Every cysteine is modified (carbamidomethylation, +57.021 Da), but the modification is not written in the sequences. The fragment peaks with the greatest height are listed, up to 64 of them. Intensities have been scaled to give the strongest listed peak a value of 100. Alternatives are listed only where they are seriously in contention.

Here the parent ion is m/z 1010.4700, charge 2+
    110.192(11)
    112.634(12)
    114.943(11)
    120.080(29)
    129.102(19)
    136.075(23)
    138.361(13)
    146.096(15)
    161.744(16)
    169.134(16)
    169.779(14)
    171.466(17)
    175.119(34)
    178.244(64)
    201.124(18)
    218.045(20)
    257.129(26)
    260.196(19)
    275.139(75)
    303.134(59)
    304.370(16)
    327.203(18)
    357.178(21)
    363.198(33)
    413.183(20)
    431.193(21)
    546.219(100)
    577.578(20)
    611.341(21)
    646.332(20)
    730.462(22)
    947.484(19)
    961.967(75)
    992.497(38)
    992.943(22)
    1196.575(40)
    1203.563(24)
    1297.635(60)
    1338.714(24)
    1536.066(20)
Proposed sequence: [Delta:H(2)C(2)]-EFQDLTGFGGFM[Oxidation]WVSTR
Est. probability: 0.35
Competing matches: another sequence or form (0.65)
Explained peaks: 120.080 Imm-F, 175.119 y1, 275.139 a2, 303.134 b2, 357.178 int QDL, 363.198 y3, 413.183 b3-H2O, 431.193 b3, 546.219 b4, 992.497 y9-CH4SO, 1203.563 y10, 1297.635 y12-CH4SO

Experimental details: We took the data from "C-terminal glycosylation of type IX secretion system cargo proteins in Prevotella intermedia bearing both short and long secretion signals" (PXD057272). This one is from Prevotella intermedia ATCC 25611 = DSM 20706. Experimental condition: strain: ATCC 25611; medium: brain-heart infusion and tryptic soy broth with hemin, vitamin K and cysteine; time: 24 h growth. Peptides were generated by digestion with trypsin. The experiment used Orbitrap Fusion Lumos as its mass spectrometer.